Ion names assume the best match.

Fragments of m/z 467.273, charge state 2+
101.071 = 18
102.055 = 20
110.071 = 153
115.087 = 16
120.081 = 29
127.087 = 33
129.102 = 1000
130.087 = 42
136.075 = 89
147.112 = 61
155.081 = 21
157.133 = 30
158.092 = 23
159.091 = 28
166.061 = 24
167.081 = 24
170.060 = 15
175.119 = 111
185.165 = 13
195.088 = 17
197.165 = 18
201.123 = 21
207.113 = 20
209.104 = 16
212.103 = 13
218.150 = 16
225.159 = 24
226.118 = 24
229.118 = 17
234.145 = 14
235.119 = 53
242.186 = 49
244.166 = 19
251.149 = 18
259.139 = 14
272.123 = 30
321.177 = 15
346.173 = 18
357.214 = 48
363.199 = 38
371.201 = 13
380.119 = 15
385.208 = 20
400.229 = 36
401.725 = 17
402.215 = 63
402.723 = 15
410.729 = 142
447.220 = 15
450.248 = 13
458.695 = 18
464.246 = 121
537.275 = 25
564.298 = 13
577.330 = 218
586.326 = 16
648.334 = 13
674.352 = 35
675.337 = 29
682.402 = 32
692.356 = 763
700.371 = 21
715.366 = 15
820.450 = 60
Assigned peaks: 175.12 is y1 +R | 363.20 is y3 +ST | 464.25 is y4 +T | 577.33 is y5 +L | 692.36 is y6 +D | 820.45 is y7 +K | 410.73 is y7++ | 242.19 is b2 +LK | 357.21 is b3 +D | 158.09 is y1-NH3 | 259.14 is y2-NH3 | 346.17 is y3-NH3 | 447.22 is y4-NH3 | 674.35 is y6-H2O | 675.34 is y6-NH3 | 401.73 is y7-H2O++ | 402.22 is y7-NH3++ | 225.16 is b2-NH3 | 321.18 is b6-NH3++ | 201.12 is internal DL-CO | 229.12 is internal DL
Interpretation: LKDLTSTR (0.99)
Modified residues: none
Calculated mass: 932.5291 Da
Explained intensity: 46%
Bond coverage: 6 of 7
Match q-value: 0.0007
Precursor neutral mass: 932.531 Da
Order not shown by the fragments: S6-T7

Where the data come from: Proteolytic enzyme: trypsin. The instrument was Q Exactive HF.